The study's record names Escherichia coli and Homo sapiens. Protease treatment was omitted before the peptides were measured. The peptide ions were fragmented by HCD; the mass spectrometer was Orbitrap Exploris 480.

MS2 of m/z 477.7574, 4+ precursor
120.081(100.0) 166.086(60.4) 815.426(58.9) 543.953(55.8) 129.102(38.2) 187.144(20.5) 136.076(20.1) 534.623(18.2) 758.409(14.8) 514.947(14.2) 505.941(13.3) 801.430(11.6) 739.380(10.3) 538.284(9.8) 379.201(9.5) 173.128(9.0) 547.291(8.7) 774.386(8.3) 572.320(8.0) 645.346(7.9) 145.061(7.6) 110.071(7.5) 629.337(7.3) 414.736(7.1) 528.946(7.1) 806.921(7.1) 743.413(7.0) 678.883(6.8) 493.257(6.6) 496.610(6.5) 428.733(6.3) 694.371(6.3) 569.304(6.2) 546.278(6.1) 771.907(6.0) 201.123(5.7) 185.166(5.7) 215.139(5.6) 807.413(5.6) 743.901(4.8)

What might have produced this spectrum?
  SGEARKQVEVFRQNLF (confidence 0.99)

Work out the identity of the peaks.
[(120.081, "imm(F)"), (145.061, "b2+"), (166.086, "y1+"), (379.201, "b7++"), (428.733, "b8++"), (493.257, "b9++"), (505.941, "b13+++"), (543.953, "b14+++"), (546.278, "int. FRQN"), (629.337, "b6+"), (694.371, "b12++"), (739.380, "b7-H2O+"), (758.409, "b13++"), (806.921, "b14-NH3++"), (807.413, "y6-NH3+"), (815.426, "b14++")]

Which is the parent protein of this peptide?
Proteasome activator complex subunit 2 (PSME2, Q9UL46, Homo sapiens), residues 10 to 25.

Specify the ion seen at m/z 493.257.
Identity of m/z 493.257: b9++ - the first 9 residues (SGEARKQVE), charge 2+.

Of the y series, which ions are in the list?
y1.